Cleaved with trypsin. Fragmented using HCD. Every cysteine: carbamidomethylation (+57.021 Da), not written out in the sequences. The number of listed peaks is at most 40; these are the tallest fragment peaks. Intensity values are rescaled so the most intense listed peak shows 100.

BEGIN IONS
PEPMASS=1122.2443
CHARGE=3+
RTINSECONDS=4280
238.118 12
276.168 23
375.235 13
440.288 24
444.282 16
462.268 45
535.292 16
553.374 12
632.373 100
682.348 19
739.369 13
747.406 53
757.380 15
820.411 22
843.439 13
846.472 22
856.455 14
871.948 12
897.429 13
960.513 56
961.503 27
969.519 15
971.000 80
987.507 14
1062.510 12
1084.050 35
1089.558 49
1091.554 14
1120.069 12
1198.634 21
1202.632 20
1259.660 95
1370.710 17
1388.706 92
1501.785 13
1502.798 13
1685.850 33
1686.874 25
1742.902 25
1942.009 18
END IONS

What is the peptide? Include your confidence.
  LVGGLISEEASAAPEPTGPSIEGLENVDGLSVTR | almost certain

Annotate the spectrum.
276.17 y2 | 375.24 y3 | 440.29 b5 | 462.27 y4 | 553.37 b6 | 632.37 y6 | 747.41 y7 | 843.44 y16(2+) | 846.47 y8 | 871.95 y17(2+) | 960.51 y9 | 969.52 b10 | 971.00 y19(2+) | 1084.05 y21(2+) | 1089.56 y10 | 1198.63 b13 | 1202.63 y11 | 1259.66 y12 | 1370.71 y13-H2O | 1388.71 y13 | 1501.79 y14 | 1502.80 y14 M+1 | 1742.90 y17

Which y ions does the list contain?
y2, y3, y4, y6, y7, y8, y9, y10, y11, y12, y13, y14, y16, y17, y19 and y21.

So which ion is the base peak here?
The peak at m/z 632.373 belongs to y6, i.e. the last 6 residues (GLSVTR), charge 1+.